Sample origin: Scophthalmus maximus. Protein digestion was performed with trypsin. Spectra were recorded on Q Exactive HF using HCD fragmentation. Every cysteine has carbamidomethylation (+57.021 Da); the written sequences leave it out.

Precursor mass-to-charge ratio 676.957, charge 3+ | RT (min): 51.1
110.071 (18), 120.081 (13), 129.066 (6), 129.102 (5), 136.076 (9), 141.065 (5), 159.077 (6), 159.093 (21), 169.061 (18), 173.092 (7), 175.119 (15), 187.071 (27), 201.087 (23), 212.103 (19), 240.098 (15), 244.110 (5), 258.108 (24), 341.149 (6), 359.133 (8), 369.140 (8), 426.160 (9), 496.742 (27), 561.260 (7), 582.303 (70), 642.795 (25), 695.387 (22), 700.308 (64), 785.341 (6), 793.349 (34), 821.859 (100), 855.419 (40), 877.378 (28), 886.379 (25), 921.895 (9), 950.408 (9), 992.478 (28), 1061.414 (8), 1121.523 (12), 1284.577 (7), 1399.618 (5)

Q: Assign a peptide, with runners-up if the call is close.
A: EGAEGWDYEHCLPYFR
P(correct): 99%

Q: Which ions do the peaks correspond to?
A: immonium H 110.071 | immonium F 120.081 | int. GA 129.066 | immonium Y 136.076 | a2 159.077 | immonium W 159.093 | b2-18 169.061 | int. AE-28 173.092 | y1 175.119 | b2 187.071 | int. AE 201.087 | b3-18 240.098 | int. GW 244.110 | b3 258.108 | int. GWD 359.133 | b4-18 369.140 | b5-18 426.160 | y7^2 496.742 | y8^2 561.260 | y4 582.303 | y9^2 642.795 | y5 695.387 | y10^2 700.308 | y11^2 793.349 | y12^2 821.859 | y6 855.419 | y13-18^2 877.378 | y13^2 886.379 | y14^2 921.895 | y15^2 950.408 | y7 992.478 | y8 1121.523 | y9 1284.577 | y10 1399.618